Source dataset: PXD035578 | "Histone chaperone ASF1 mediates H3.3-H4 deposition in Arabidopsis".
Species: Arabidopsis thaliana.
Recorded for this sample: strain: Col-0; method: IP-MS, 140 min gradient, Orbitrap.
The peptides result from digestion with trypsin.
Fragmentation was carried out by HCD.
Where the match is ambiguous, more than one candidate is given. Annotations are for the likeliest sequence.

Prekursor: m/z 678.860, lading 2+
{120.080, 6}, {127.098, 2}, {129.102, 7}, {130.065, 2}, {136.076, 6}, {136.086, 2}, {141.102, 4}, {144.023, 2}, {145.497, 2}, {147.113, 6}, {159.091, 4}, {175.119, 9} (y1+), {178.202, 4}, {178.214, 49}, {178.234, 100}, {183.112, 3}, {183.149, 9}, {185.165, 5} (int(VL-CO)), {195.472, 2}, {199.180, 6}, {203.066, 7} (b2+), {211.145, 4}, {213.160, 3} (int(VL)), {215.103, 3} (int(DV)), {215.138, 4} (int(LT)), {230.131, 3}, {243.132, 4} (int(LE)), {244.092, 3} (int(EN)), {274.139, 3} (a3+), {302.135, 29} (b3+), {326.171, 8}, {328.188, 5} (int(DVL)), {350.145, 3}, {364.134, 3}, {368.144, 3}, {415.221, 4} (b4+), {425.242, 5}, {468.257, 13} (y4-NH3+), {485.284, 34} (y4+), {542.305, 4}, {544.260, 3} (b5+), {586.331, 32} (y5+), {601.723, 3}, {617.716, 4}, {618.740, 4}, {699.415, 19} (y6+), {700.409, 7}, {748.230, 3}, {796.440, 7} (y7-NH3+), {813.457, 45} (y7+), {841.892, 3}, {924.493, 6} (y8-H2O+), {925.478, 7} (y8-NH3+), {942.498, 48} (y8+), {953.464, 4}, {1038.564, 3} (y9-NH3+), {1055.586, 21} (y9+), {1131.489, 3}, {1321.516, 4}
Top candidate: SDVLENLTPNVR
Confidence: 99%
Other candidates: -
Formula: C57H97N17O21
Monoisotopic mass: 1355.7045 Da
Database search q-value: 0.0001